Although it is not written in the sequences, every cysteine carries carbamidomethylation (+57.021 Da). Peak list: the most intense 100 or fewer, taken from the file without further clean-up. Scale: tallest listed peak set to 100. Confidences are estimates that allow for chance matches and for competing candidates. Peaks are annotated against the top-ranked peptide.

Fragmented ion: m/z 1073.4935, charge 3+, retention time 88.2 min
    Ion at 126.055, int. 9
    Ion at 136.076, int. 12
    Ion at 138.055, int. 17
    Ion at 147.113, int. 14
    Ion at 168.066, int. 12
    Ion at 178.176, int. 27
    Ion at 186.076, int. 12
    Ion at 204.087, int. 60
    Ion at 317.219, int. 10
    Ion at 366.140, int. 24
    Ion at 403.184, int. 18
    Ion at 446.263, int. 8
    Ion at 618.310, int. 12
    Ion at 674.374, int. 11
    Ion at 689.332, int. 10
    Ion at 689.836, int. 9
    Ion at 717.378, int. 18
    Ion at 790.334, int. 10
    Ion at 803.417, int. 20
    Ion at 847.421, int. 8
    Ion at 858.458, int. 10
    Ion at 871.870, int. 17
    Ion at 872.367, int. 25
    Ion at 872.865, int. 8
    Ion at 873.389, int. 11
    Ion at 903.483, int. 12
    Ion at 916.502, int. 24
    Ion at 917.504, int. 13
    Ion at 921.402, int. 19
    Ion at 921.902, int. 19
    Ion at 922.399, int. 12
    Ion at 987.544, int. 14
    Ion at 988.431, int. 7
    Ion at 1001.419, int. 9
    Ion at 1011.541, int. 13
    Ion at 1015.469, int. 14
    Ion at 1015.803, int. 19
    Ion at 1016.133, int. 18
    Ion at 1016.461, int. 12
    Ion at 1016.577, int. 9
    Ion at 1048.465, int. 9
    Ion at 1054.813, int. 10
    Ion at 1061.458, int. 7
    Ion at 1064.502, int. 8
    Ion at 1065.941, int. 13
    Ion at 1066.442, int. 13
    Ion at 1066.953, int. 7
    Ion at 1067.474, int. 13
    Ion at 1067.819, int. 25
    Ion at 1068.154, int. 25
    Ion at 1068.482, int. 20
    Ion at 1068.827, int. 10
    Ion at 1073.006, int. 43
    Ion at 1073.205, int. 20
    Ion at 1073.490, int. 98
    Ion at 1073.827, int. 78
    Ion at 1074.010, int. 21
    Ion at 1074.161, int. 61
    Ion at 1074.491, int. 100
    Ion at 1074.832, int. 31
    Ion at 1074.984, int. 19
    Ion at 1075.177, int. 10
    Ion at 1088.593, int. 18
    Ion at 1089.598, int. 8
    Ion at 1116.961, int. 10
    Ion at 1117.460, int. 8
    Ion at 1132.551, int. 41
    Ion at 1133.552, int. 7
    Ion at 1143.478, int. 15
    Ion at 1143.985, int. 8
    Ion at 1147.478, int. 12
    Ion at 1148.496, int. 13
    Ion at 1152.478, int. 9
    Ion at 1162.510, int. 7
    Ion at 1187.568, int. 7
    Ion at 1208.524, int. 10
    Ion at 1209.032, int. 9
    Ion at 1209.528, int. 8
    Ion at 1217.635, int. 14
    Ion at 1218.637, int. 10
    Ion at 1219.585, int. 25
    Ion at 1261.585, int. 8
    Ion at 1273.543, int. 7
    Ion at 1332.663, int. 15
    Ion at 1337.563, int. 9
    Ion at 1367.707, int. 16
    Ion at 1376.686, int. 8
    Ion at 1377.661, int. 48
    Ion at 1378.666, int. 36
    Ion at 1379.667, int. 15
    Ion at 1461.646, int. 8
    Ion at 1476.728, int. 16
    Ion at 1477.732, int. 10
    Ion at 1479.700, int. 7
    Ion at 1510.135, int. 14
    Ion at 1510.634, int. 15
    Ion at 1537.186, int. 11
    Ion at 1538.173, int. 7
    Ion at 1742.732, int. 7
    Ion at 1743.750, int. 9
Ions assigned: 136.076 [immonium Y], 147.113 [y1], 317.219 [y3], 446.263 [y4], 674.374 [y6], 689.332 [y12(2+)], 689.836 [y12(2+) M+1], 790.334 [b15(2+)], 803.417 [y7], 871.870 [b16(2+)], 872.367 [b16(2+) M+1], 872.865 [b16(2+) M+2], 916.502 [y8], 917.504 [y8 M+1], 921.402 [b17(2+)], 921.902 [b17(2+) M+1], 922.399 [b17(2+) M+2], 987.544 [y9], 1001.419 [b18(2+)], 1015.469 [y27(3+)], 1015.803 [y27(3+) M+1], 1016.133 [y27(3+) M+2], 1016.461 [y27(3+) M+3], 1065.941 [b19(2+)], 1066.442 [b19(2+) M+1], 1067.474 [parent-H2O(3+)], 1073.490 [parent(3+)], 1073.827 [parent(3+) M+1], 1074.161 [parent(3+) M+2], 1074.491 [parent(3+) M+3], 1088.593 [y10], 1089.598 [y10 M+1], 1143.478 [b21-NH3(2+)], 1143.985 [b21-NH3(2+) M+1], 1208.524 [b22(2+)], 1209.032 [b22(2+) M+1], 1209.528 [b22(2+) M+2], 1217.635 [y11], 1218.637 [y11 M+1], 1261.585 [y22-NH3(2+)], 1337.563 [b12], 1377.661 [y12], 1378.666 [y12 M+1], 1379.667 [y12 M+2], 1476.728 [y13], 1477.732 [y13 M+1], 1742.732 [b16], 1743.750 [b16 M+1]
Proposed sequence: SSPSFSSLHYQ(deam)DAGNYVCETALQ(deam)EVEGLK (95%)
Modifications: deamidation on Q11 and deamidation on Q23
Formula: C139H208N34O52S
Calculated mass: 3217.4398 Da
Precursor error: +5.9 ppm
Share of listed intensity explained: 55%
Bond coverage: 14 of 28
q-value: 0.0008
Measured neutral mass: 3217.459 Da

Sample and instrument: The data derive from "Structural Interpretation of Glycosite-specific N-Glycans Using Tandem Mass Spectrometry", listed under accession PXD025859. Proteolytic enzyme: trypsin. Setup: Orbitrap Fusion Lumos, HCD.